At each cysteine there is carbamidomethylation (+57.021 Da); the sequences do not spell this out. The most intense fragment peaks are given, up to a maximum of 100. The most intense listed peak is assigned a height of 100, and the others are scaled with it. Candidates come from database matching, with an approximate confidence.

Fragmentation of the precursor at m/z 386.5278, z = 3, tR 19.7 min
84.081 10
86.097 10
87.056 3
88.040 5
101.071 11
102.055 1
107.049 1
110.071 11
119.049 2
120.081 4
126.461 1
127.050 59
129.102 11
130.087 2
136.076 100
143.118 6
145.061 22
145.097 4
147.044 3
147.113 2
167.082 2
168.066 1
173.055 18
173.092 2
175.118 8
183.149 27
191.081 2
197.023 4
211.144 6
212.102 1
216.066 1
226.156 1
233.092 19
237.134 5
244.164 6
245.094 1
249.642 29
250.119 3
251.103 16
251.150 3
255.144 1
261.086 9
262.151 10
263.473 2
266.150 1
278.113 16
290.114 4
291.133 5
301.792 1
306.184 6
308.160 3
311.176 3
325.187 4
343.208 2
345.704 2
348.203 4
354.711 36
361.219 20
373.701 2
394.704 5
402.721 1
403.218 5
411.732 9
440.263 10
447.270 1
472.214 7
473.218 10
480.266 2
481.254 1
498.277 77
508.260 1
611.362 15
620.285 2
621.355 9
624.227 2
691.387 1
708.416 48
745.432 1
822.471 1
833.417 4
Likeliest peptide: GDYNPIHVSR
Match confidence: near certain
PTMs: none | Elemental formula: C50H76N16O16 | Share of listed intensity explained: 67% | Bonds covered: 8 of 9 | Protein's organism: Sordaria macrospora | Stretches of unproven order: G1-D2
Peak annotations: Imm-L/I = 86.097 | Imm-N = 87.056 | Imm-D = 88.040 | Imm-H = 110.071 | Imm-Y = 136.076 | a2 = 145.061 | b2 = 173.055 | y1 = 175.118 | int PI-CO = 183.149 | int PI = 211.144 | int NP = 212.102 | int HV = 237.134 | y4^2 = 249.642 | int YN-CO = 250.119 | int IH = 251.150 | y2 = 262.151 | int YN = 278.113 | y5^2 = 306.184 | int NPI = 325.187 | y3-H2O = 343.208 | y6-H2O^2 = 345.704 | int PIH = 348.203 | y6^2 = 354.711 | y3 = 361.219 | y7-NH3^2 = 403.218 | y7^2 = 411.732 | int PIHV = 447.270 | y4-H2O = 480.266 | y4-NH3 = 481.254 | y4 = 498.277 | y5 = 611.362 | y6-NH3 = 691.387 | y6 = 708.416

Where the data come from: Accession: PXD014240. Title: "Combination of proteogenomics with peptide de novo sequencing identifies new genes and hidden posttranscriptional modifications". This sample is of Sordaria macrospora origin. Recorded for this sample: strain: R19027 (wild type); genotype: wild type; genome: PRJNA391581; material: mycelium; time: 7 days; medium: BMM liquid medium; method: trypsin digestion, pH 8. Digestion: trypsin.